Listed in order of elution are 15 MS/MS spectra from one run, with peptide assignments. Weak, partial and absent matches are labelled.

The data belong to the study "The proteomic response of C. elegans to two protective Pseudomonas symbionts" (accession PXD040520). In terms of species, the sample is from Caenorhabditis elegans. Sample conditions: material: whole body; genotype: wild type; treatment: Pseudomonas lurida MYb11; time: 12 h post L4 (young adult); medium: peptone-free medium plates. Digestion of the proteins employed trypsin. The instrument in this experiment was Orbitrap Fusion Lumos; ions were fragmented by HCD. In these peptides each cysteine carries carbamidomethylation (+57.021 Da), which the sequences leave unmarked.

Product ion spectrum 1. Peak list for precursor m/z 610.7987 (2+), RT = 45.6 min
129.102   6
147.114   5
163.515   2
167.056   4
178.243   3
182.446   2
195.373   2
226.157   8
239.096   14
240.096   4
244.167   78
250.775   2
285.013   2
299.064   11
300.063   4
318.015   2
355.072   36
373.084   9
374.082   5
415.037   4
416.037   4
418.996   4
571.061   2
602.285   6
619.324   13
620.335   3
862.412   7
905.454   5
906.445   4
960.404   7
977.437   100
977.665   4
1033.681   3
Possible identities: {"RFISDGGEDPK": "high, 90%"}
PTMs: none | Theoretical neutral mass: 1219.5833 Da
Explained peaks: 147.114: y1+ | 244.167: y2+ | 602.285: y6+ | 619.324: b5+ | 862.412: b8+ | 977.437: b9+ | 129.102: y1-H2O+ | 226.157: y2-H2O+ | 960.404: b9-NH3+

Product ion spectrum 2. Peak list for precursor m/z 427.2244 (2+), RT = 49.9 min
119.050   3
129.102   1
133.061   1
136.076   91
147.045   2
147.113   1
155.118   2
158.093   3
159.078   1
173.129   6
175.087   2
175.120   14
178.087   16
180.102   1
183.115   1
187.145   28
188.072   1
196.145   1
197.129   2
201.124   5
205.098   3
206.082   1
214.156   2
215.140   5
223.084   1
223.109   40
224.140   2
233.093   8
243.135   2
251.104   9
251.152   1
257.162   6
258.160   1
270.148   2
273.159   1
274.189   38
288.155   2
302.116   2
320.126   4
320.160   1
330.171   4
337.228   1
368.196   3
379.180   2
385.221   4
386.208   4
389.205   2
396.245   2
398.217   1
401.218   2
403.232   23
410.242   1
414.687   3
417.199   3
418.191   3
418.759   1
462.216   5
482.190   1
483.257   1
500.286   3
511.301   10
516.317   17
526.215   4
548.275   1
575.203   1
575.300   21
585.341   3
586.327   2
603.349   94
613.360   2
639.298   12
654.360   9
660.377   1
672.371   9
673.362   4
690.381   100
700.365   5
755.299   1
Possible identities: {"YSSIEVR": "very high, 99%"}
PTMs: none | Theoretical neutral mass: 852.4341 Da
Explained peaks: 175.120: y1+ | 274.189: y2+ | 403.232: y3+ | 516.317: y4+ | 603.349: y5+ | 690.381: y6+ | 251.104: b2+ | 158.093: y1-NH3+ | 257.162: y2-NH3+ | 385.221: y3-H2O+ | 386.208: y3-NH3+ | 585.341: y5-H2O+ | 586.327: y5-NH3+ | 672.371: y6-H2O+ | 233.093: b2-H2O+ | 320.126: b3-H2O+ | 223.109: a2+ | 173.129: internal-SI-CO | 183.115: internal-SI-H2O | 201.124: internal-SI | 215.140: internal-IE-CO | 243.135: internal-IE | 270.148: internal-SSI-H2O | 288.155: internal-SSI | 330.171: internal-SIE | 417.199: internal-SSIE | 136.076: imm(Y)

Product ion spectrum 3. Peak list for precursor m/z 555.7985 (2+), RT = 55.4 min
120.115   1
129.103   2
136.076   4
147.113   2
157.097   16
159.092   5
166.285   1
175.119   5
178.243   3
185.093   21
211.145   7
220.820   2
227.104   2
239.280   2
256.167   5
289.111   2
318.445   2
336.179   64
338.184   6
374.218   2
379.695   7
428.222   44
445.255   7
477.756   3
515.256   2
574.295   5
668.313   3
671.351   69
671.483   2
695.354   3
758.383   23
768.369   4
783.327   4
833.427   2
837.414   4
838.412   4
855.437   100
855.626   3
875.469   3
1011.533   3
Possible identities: {"VGVPSPEAQAR": "very high, 99%"}
PTMs: none | Theoretical neutral mass: 1109.5829 Da
Explained peaks: 175.119: y1+ | 374.218: y3+ | 445.255: y4+ | 574.295: y5+ | 671.351: y6+ | 336.179: y6++ | 758.383: y7+ | 379.695: y7++ | 855.437: y8+ | 428.222: y8++ | 477.756: y9++ | 1011.533: y10+ | 157.097: b2+ | 256.167: b3+ | 838.412: y8-NH3+ | 129.103: a2+ | 185.093: internal-PS | 227.104: internal-PE

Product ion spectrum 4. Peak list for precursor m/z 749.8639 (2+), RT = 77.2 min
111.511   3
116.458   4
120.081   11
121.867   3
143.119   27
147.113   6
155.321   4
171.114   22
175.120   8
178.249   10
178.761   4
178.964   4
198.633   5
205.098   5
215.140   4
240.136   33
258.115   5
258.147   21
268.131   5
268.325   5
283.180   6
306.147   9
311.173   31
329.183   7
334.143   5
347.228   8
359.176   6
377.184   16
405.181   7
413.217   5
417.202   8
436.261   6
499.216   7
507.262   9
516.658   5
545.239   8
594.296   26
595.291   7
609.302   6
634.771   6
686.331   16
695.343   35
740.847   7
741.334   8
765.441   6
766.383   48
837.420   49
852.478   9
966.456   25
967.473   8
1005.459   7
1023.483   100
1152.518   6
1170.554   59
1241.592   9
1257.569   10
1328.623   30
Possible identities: {"AVSAFGEAATSCTVK": "very high, 99%"}
PTMs: only the fixed ones | Theoretical neutral mass: 1497.7133 Da
Explained peaks: 147.113: y1+ | 347.228: y3+ | 507.262: y4+ | 594.296: y5+ | 695.343: y6+ | 766.383: y7+ | 837.420: y8+ | 966.456: y9+ | 1023.483: y10+ | 1170.554: y11+ | 1241.592: y12+ | 1328.623: y13+ | 171.114: b2+ | 258.147: b3+ | 329.183: b4+ | 240.136: b3-H2O+ | 311.173: b4-H2O+ | 143.119: a2+ | 205.098: internal-FG | 306.147: internal-SAF | 334.143: internal-FGE | 405.181: internal-AFGE | 120.081: imm(F)

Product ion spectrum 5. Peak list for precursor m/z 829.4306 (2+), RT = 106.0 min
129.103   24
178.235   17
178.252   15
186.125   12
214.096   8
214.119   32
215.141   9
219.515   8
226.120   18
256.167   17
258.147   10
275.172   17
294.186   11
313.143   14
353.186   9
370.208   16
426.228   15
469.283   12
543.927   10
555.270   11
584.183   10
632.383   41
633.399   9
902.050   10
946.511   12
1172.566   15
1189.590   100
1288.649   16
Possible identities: {"GVVNVGGEAENPQIFK": "high, 90%"}
PTMs: none | Theoretical neutral mass: 1656.8471 Da
Explained peaks: 294.186: y2+ | 632.383: y5+ | 946.511: y8+ | 1189.590: y11+ | 1288.649: y12+ | 256.167: b3+ | 370.208: b4+ | 469.283: b5+ | 1172.566: y11-NH3+ | 353.186: b4-NH3+ | 129.103: a2+ | 186.125: internal-VN-CO | 214.119: internal-VN | 226.120: internal-PQ

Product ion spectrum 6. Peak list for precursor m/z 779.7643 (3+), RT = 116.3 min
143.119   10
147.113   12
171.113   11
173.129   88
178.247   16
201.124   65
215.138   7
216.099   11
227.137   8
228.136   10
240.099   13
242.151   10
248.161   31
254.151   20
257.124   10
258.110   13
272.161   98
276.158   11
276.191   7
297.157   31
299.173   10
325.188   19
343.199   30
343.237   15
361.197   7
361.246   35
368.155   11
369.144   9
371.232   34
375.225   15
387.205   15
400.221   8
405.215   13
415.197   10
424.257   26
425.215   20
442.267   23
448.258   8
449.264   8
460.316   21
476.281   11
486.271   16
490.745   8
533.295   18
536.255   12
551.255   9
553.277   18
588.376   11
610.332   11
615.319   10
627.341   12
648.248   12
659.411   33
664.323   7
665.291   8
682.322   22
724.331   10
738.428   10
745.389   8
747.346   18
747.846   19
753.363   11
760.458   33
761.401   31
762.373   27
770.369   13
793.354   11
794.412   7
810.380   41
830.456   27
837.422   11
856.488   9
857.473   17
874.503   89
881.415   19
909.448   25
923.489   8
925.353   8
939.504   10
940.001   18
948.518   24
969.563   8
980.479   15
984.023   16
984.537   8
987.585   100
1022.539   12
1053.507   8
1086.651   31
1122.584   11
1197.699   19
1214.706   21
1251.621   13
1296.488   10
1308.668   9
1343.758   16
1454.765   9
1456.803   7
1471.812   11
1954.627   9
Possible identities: {"TVAVAPAQQQEQVLNTAQVLTK": "very high, 99%"}
PTMs: none | Theoretical neutral mass: 2336.2700 Da
Explained peaks: 147.113: y1+ | 248.161: y2+ | 361.246: y3+ | 460.316: y4+ | 588.376: y5+ | 659.411: y6+ | 760.458: y7+ | 874.503: y8+ | 987.585: y9+ | 1086.651: y10+ | 1214.706: y11+ | 1343.758: y12+ | 1471.812: y13+ | 948.518: y17++ | 984.023: y18++ | 201.124: b2+ | 272.161: b3+ | 371.232: b4+ | 442.267: b5+ | 738.428: b8+ | 1251.621: b12+ | 343.237: y3-H2O+ | 856.488: y8-H2O+ | 857.473: y8-NH3+ | 969.563: y9-H2O+ | 1197.699: y11-NH3+ | 939.504: y17-H2O++ | 940.001: y17-NH3++ | 254.151: b3-H2O+ | 424.257: b5-H2O+ | 173.129: a2+ | 143.119: internal-VA-CO | 171.113: internal-VA | 215.138: internal-LT | 216.099: internal-NT | 228.136: internal-QV | 240.099: internal-QE-H2O | 242.151: internal-AVA | 257.124: internal-QQ | 258.110: internal-QE | 297.157: internal-PAQ | 299.173: internal-AQV | 400.221: internal-LNTA | 415.197: internal-NTAQ | 425.215: internal-PAQQ | 553.277: internal-PAQQQ | 682.322: internal-PAQQQE

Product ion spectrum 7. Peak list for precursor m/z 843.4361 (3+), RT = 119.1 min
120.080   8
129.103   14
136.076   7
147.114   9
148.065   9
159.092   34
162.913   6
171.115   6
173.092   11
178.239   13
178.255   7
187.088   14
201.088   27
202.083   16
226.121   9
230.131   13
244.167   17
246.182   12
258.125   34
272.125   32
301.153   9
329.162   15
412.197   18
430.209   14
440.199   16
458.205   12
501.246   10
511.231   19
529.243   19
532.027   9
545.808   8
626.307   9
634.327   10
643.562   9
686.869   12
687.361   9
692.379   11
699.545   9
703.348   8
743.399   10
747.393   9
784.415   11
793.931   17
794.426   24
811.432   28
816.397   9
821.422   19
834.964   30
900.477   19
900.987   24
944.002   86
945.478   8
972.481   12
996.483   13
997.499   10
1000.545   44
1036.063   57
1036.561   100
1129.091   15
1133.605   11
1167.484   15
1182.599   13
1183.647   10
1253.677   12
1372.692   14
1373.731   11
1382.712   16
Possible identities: {"EAAWAISNVTISGRPNQVEQMVK": "very high, 99%"}
PTMs: none | Theoretical neutral mass: 2527.2853 Da
Explained peaks: 147.114: y1+ | 246.182: y2+ | 634.327: y5+ | 1372.692: y12+ | 743.399: y13++ | 793.931: y14++ | 900.477: y16++ | 944.002: y17++ | 1000.545: y18++ | 1036.063: y19++ | 1129.091: y20++ | 201.088: b2+ | 272.125: b3+ | 458.205: b4+ | 529.243: b5+ | 129.103: y1-H2O+ | 440.199: b4-H2O+ | 511.231: b5-H2O+ | 1182.599: b22-H2O++ | 173.092: a2+ | 430.209: a4+ | 501.246: a5+ | 202.083: internal-SN | 230.131: internal-AW-CO | 258.125: internal-AW | 301.153: internal-SNV | 329.162: internal-AAW | 159.092: imm(W) | 794.426: y14++ isotope | 1036.561: y19++ isotope

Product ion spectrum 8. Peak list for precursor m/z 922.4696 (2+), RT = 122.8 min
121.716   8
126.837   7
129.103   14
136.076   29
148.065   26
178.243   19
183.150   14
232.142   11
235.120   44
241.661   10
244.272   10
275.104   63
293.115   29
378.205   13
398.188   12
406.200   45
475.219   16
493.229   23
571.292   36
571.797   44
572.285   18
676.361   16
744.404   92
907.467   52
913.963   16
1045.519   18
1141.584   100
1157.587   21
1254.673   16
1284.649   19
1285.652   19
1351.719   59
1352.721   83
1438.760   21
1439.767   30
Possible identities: {"(ac)-SYLSPLPHYPSQSLGR": "very high, 99%"}
PTMs: acetylation on the N-terminus | Theoretical neutral mass: 1842.9264 Da
Explained peaks: 232.142: y2+ | 744.404: y7+ | 907.467: y8+ | 1141.584: y10+ | 571.292: y10++ | 1254.673: y11+ | 1351.719: y12+ | 676.361: y12++ | 1438.760: y13+ | 293.115: b2+ | 406.200: b3+ | 493.229: b4+ | 1284.649: b11+ | 275.104: b2-H2O+ | 475.219: b4-H2O+ | 378.205: a3+ | 913.963: prec-NH3++ | 235.120: internal-PH | 136.076: imm(Y) | 571.797: y10++ isotope | 1285.652: b11+ isotope | 1352.721: y12+ isotope | 1439.767: y13+ isotope

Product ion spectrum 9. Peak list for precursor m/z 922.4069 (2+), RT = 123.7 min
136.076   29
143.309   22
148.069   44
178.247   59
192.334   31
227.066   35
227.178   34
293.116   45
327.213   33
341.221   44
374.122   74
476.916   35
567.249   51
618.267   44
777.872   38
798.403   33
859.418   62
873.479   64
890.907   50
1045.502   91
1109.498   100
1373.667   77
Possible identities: {"EDEYVVWGAIDEGM(ox)SK": "low, 60%", "something else": "low, 40%"}
Explained peaks: 567.249: y5+ | 1109.498: y10+ | 374.122: b3+ | 859.418: y9-CH4SO+ | 227.066: b2-H2O+ | 136.076: imm(Y)

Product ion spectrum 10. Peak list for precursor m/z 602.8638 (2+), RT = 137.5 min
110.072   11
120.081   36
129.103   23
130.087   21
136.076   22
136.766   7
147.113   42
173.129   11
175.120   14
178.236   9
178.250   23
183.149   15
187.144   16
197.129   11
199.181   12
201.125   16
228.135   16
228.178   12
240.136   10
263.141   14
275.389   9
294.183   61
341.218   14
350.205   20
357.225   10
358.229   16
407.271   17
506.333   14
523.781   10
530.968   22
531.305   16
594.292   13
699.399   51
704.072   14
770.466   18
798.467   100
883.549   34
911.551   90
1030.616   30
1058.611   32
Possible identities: {"RFNPLAVLFK": "high, 90%"}
PTMs: none | Theoretical neutral mass: 1203.7128 Da
Explained peaks: 147.113: y1+ | 294.183: y2+ | 407.271: y3+ | 506.333: y4+ | 699.399: b6+ | 350.205: b6++ | 798.467: b7+ | 911.551: b8+ | 1058.611: b9+ | 129.103: y1-H2O+ | 130.087: y1-NH3+ | 120.081: imm(F)

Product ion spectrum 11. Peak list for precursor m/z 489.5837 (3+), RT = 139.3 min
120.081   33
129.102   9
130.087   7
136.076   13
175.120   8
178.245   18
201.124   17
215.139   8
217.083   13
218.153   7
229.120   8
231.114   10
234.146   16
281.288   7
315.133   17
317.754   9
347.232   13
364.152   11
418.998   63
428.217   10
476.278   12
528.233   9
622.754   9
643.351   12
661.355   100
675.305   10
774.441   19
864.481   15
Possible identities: {"TDLSEFLGQELSK": "very high, 99%"}
PTMs: none | Theoretical neutral mass: 1465.7300 Da
Explained peaks: 234.146: y2+ | 347.232: y3+ | 476.278: y4+ | 661.355: y6+ | 774.441: y7+ | 217.083: b2+ | 129.102: y1-H2O+ | 130.087: y1-NH3+ | 643.351: y6-H2O+ | 528.233: b5-H2O+ | 675.305: b6-H2O+ | 201.124: internal-LS | 229.120: internal-DL | 315.133: internal-GQE | 364.152: internal-SEF | 428.217: internal-LGQE | 120.081: imm(F)

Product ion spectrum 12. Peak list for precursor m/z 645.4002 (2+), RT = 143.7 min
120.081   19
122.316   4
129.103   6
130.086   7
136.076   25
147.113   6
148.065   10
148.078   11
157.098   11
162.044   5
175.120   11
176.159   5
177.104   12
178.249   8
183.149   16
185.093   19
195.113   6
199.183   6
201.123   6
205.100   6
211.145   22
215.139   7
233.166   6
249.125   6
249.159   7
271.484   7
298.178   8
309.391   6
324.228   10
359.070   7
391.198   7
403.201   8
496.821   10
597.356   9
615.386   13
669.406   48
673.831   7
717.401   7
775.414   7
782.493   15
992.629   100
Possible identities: {"SPIPLIPNIIGR": "high, 90%"}
PTMs: none | Theoretical neutral mass: 1288.7867 Da
Explained peaks: 175.120: y1+ | 669.406: y6+ | 782.493: y7+ | 992.629: y9+ | 496.821: y9++ | 185.093: b2+ | 298.178: b3+ | 157.098: a2+ | 183.149: internal-PI-CO | 211.145: internal-PI | 324.228: internal-IPL

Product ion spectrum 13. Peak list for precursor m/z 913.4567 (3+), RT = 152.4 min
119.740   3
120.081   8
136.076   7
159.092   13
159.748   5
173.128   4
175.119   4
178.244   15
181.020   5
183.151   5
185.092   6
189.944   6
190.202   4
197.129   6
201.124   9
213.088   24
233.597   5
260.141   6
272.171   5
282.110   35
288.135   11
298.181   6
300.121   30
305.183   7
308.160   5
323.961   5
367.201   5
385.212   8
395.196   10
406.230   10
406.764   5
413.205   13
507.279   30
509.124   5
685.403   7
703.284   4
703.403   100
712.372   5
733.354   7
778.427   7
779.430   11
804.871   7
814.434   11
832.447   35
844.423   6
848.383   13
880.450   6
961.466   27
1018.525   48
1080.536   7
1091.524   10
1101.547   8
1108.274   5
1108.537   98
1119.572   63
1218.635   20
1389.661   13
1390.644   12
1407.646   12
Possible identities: {"KDVFQDDLFPDSLVTWEPVTTGTK": "very high, 99%"}
PTMs: none | Theoretical neutral mass: 2737.3487 Da
Explained peaks: 305.183: y3+ | 406.230: y4+ | 507.279: y5+ | 703.403: y7+ | 832.447: y8+ | 1018.525: y9+ | 1119.572: y10+ | 1218.635: y11+ | 733.354: b6+ | 848.383: b7+ | 961.466: b8+ | 1108.537: b9+ | 1407.646: b12+ | 814.434: y8-H2O+ | 880.450: y16-H2O++ | 1080.536: a9+ | 173.128: internal-SL-CO | 185.092: internal-PD-CO | 197.129: internal-PV | 201.124: internal-SL | 213.088: internal-PD | 260.141: internal-TW-CO | 282.110: internal-PDS-H2O | 288.135: internal-TW | 300.121: internal-PDS | 413.205: internal-PDSL | 120.081: imm(F) | 159.092: imm(W)

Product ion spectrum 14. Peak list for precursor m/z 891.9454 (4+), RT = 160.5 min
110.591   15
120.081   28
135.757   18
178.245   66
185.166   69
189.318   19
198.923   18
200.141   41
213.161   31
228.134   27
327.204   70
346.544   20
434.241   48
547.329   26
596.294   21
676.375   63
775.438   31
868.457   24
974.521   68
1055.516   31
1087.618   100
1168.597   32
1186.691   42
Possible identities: {"LVNLGCATGHPSFVM(ox)SNSFTNQVLAQVELWTK": "high, 90%"}
PTMs: oxidation on M15 | Theoretical neutral mass: 3563.7541 Da
Explained peaks: 434.241: y3+ | 547.329: y4+ | 676.375: y5+ | 775.438: y6+ | 1087.618: y9+ | 1186.691: y10+ | 213.161: b2+ | 327.204: b3+ | 185.166: a2+ | 200.141: internal-NL-CO | 228.134: internal-NL | 120.081: imm(F)

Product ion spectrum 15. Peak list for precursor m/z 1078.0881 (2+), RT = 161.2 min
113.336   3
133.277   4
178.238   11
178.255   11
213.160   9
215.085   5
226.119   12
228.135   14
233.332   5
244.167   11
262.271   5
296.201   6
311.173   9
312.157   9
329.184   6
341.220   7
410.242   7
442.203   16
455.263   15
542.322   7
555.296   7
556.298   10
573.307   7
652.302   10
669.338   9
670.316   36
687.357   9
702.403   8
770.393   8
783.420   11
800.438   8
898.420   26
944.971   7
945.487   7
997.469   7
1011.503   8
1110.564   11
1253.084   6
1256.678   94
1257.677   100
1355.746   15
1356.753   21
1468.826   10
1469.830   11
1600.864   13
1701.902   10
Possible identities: {"GGINLTMLVPQSELDLDLVK": "high, 90%"}
PTMs: none | Theoretical neutral mass: 2154.1606 Da
Explained peaks: 702.403: y6+ | 1256.678: y11+ | 1355.746: y12+ | 1468.826: y13+ | 228.135: b3+ | 455.263: b5+ | 687.357: b7+ | 800.438: b8+ | 669.338: b7-H2O+ | 670.316: b7-NH3+ | 783.420: b8-NH3+ | 311.173: internal-NLT-H2O | 329.184: internal-NLT | 341.220: internal-INL | 1257.677: y11+ isotope | 1356.753: y12+ isotope | 1469.830: y13+ isotope